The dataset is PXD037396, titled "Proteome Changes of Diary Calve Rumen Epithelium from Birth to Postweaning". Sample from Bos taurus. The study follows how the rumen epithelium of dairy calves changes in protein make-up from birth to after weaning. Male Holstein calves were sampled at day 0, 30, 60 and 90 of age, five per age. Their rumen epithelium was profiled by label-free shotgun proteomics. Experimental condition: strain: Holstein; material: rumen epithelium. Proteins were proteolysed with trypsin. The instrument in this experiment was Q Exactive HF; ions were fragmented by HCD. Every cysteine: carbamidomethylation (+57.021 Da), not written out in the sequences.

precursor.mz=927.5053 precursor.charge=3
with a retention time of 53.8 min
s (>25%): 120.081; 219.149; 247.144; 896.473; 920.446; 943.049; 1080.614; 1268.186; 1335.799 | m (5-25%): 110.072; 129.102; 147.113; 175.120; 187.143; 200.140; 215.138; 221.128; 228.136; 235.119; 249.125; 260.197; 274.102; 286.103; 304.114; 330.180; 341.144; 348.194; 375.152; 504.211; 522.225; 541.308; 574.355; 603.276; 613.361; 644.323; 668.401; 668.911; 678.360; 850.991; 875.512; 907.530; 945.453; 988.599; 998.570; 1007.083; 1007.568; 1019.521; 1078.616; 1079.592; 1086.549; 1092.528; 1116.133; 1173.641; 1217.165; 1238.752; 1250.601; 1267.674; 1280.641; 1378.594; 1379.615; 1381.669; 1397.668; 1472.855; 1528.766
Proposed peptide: VFTSDAFQALDLHPHLISTINTVLK
Probability correct: 99%
Matched intensity: 70% | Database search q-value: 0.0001 | Protein: ATP-dependent RNA helicase (DDX31, A0AAA9RRF7) | Protein positions: 128-152 | Protein's organism: Bos taurus | Observed mass: 2779.494 Da | Order taken from the database: V1-F2, D11-L12, H15-L16, S18-I20, N21-V23
Peak identities:
147.113 → y1+
260.197 → y2+
574.355 → y5+
875.512 → y8+
988.599 → y9+
1238.752 → y11+
1335.799 → y12+
668.401 → y12++
1472.855 → y13+
850.991 → y15++
907.530 → y16++
943.049 → y17++
1007.083 → y18++
1080.614 → y19++
1116.133 → y20++
1173.641 → y21++
1217.165 → y22++
1267.674 → y23++
247.144 → b2+
348.194 → b3+
129.102 → y1-H2O+
998.570 → y18-NH3++
330.180 → b3-H2O+
603.276 → b6-H2O+
219.149 → a2+
187.143 → int. TI-CO
200.140 → int. IN-CO
215.138 → int. TI
221.128 → int. FT-CO
228.136 → int. IN
235.119 → int. HP
249.125 → int. FT
274.102 → int. SDA
286.103 → int. TSD-H2O
304.114 → int. TSD
375.152 → int. TSDA
110.072 → Imm-H
120.081 → Imm-F
1268.186 → y23++ 13C